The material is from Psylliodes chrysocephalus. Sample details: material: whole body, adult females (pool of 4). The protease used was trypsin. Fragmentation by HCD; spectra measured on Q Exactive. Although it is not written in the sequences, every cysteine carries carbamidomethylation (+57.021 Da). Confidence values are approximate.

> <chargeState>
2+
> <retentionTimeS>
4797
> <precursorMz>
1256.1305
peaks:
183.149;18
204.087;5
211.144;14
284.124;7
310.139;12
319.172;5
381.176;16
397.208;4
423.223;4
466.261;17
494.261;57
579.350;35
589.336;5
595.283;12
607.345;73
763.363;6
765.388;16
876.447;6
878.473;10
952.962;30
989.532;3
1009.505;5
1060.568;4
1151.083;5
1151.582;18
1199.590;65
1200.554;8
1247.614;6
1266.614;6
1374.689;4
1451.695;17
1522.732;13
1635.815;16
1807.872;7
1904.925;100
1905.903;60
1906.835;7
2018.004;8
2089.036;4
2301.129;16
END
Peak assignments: 1904.925 (y(18)), 607.345 (b(6)), 1199.590 (y(23)²⁺), 494.261 (b(5)), 579.350 (a(6)), 952.962 (y(18)²⁺), 1151.582 (y(10)), 183.149 (a(2)), 1451.695 (y(13)), 765.388 (y(7)), 1635.815 (y(15)), 2301.129 (y(22)), 381.176 (int. PPDA), 211.144 (b(2)), 1522.732 (y(14)), 310.139 (int. PPD), 595.283 (y(5)), 878.473 (y(8)), 2018.004 (y(19)), 284.124 (int. PDA), 1807.872 (y(17)), 876.447 (b(9)), 1247.614 (precursor-NH3²⁺), 1266.614 (y(11)), 1009.505 (y(19)²⁺), 589.336 (b(6)-H2O), 319.172 (y(3)), 423.223 (b(4)), 397.208 (int. PDAL), 1060.568 (b(11)), 2089.036 (y(20)), 989.532 (b(10))
Plausible peptides:
1) LPPDALPGDLAGQDCILGLEFSGR, 99%
Formula: C110H175N29O36S | Bonds covered: 15 of 23 | From protein: Fatty acid synthase (PSYICH_LOCUS15116, A0A9P0DBQ1) | Residues: 1474-1497 | Measured neutral mass: 2510.246 Da